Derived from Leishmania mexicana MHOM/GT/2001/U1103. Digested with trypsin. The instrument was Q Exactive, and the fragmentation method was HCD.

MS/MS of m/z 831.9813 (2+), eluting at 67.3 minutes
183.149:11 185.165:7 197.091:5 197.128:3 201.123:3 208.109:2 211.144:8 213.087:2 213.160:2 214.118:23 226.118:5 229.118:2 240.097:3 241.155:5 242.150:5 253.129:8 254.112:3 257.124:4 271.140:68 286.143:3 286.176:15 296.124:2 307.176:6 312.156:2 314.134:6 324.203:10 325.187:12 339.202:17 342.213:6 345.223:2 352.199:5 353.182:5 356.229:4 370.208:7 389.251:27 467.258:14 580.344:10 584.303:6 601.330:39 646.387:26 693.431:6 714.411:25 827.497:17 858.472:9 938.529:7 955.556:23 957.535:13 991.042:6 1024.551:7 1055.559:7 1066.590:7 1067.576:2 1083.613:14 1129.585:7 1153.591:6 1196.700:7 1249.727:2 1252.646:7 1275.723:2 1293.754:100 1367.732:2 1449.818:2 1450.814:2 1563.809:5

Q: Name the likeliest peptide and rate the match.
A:
  VNGVPLQQILPDTLR [very high, 99%]

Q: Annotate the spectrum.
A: 183.15 -> int PL-CO; 197.09 -> b2-NH3+; 197.13 -> int VP; 211.14 -> int PL; 213.09 -> int PD; 214.12 -> b2+; 242.15 -> int LQ; 253.13 -> b3-H2O+; 254.11 -> b3-NH3+; 257.12 -> int QQ; 271.14 -> b3+; 296.12 -> int PDT-H2O; 314.13 -> int PDT; 339.20 -> int PLQ; 342.21 -> a4+; 352.20 -> b4-H2O+; 353.18 -> b4-NH3+; 370.21 -> b4+; 389.25 -> y3+; 467.26 -> b5+; 580.34 -> b6+; 584.30 -> y5-NH3+; 601.33 -> y5+; 693.43 -> int PLQQIL; 714.41 -> y6+; 827.50 -> y7+; 938.53 -> y8-NH3+; 955.56 -> y8+; 1066.59 -> y9-NH3+; 1083.61 -> y9+; 1196.70 -> y10+; 1293.75 -> y11+

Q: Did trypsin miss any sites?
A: Zero missed sites.

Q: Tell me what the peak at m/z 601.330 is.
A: The peak at m/z 601.330 is y5+: the last 5 residues (PDTLR), charge 1+.